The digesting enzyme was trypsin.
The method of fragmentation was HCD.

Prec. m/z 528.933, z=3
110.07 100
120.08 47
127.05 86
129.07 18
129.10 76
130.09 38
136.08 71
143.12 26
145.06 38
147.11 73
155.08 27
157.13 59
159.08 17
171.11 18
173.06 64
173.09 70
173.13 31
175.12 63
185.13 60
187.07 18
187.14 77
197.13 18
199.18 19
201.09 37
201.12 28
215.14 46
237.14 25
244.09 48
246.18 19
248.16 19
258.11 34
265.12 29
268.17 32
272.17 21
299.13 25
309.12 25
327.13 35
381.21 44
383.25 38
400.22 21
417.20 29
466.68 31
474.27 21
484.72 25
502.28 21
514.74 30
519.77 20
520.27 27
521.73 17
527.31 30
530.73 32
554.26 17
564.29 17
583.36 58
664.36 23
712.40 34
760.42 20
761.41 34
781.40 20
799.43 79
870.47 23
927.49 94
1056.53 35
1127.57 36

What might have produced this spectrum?
GDATLAEGASESLHVK
Reliability: almost certain
Other contenders: none

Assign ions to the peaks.
147.11 y1, 246.18 y2, 383.25 y3, 583.36 y5, 712.40 y6, 799.43 y7, 400.22 y7²⁺, 870.47 y8, 927.49 y9, 1056.53 y10, 1127.57 y11, 564.29 y11²⁺, 173.06 b2, 244.09 b3, 129.10 y1-H2O, 130.09 y1-NH3, 519.77 y10-H2O²⁺, 327.13 b4-H2O, 145.06 a2, 258.11 AEG internal, 110.07 imm. H

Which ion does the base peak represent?
What appears at m/z 110.07 is imm. H, namely the immonium ion of histidine.

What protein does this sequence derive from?
Fructose-bisphosphate aldolase (FBA15, A0A9R1K2Y8), residues 339 to 354; number of other genes with the same peptide: 5.

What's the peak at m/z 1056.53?
The annotation at m/z 1056.53 is y10, which stands for the last 10 residues (EGASESLHVK), charge 1+.

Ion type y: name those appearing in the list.
y1, y2, y3, y5, y6, y7, y8, y9, y10 and y11.